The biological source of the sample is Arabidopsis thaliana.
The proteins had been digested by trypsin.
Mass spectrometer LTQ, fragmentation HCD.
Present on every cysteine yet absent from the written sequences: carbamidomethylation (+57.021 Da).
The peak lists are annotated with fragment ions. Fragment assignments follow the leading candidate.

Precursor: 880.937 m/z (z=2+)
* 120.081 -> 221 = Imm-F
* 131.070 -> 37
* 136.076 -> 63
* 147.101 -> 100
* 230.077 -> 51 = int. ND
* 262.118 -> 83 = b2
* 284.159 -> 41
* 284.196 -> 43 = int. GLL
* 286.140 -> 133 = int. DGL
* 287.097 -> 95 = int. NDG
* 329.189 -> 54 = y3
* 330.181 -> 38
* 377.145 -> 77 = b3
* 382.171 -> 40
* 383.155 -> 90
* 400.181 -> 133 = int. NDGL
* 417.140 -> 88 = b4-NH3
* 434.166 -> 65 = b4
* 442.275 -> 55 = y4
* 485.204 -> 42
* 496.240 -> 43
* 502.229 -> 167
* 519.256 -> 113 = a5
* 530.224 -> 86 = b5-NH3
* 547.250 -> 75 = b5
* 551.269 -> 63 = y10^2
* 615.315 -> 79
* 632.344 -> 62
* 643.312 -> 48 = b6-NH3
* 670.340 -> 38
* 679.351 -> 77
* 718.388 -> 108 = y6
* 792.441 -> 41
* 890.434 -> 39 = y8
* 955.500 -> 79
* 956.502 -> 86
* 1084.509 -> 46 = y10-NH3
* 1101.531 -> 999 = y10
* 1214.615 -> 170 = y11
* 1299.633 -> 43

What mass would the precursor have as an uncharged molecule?
1759.859 Da [(m/z − 1.00728) × 2].

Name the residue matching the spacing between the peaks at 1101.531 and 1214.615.
Observed 113.084, residue mass 113.084, matched to leucine or isoleucine (L/I).

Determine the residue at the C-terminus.
Arginine, symbol R.

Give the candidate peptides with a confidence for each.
{"FNDGLLPNGDFELGPR": "99%"}